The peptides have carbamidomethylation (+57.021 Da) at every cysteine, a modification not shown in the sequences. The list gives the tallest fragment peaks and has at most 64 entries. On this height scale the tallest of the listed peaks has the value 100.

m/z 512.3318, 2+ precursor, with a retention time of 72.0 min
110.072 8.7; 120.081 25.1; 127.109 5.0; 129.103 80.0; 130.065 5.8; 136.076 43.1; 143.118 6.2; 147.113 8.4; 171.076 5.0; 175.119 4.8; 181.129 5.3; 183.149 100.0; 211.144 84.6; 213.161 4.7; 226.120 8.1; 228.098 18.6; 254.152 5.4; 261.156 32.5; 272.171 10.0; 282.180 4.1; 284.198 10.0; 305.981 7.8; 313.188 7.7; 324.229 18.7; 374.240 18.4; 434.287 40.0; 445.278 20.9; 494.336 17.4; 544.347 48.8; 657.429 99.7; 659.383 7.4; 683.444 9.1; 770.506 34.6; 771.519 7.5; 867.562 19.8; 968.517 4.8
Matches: {"GVPLIVAINK": "almost certain, 99%"}
Mass error: +0.2 ppm
Bonds covered: 8 of 9
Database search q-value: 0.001
Source protein: Translation initiation factor IF-2 (infB, Q18BH4)
Position in protein: 247-256
Organism: Clostridioides difficile
Residues whose order the peaks leave open: G1-V2
Ion assignments:
110.072 8.7 <n/a>; 120.081 25.1 <n/a>; 127.109 5.0 <n/a>; 129.103 80.0 <a2>; 130.065 5.8 <n/a>; 136.076 43.1 <n/a>; 143.118 6.2 <n/a>; 147.113 8.4 <y1>; 171.076 5.0 <n/a>; 175.119 4.8 <n/a>; 181.129 5.3 <n/a>; 183.149 100.0 <internal PL-CO>; 211.144 84.6 <internal PL>; 213.161 4.7 <internal IV>; 226.120 8.1 <n/a>; 228.098 18.6 <n/a>; 254.152 5.4 <b3>; 261.156 32.5 <y2>; 272.171 10.0 <n/a>; 282.180 4.1 <n/a>; 284.198 10.0 <internal IVA>; 305.981 7.8 <n/a>; 313.188 7.7 <n/a>; 324.229 18.7 <internal PLI>; 374.240 18.4 <y3>; 434.287 40.0 <y8 2+>; 445.278 20.9 <y4>; 494.336 17.4 <internal PLIVA>; 544.347 48.8 <y5>; 657.429 99.7 <y6>; 659.383 7.4 <n/a>; 683.444 9.1 <n/a>; 770.506 34.6 <y7>; 771.519 7.5 <n/a>; 867.562 19.8 <y8>; 968.517 4.8 <n/a>

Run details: Sample: Clostridioides difficile 630. Sample conditions: strain: 630; material: spores; extract: total spore proteins, urea 8 M. The sample was digested using trypsin. The instrument in this experiment was Q Exactive HF; ions were fragmented by HCD.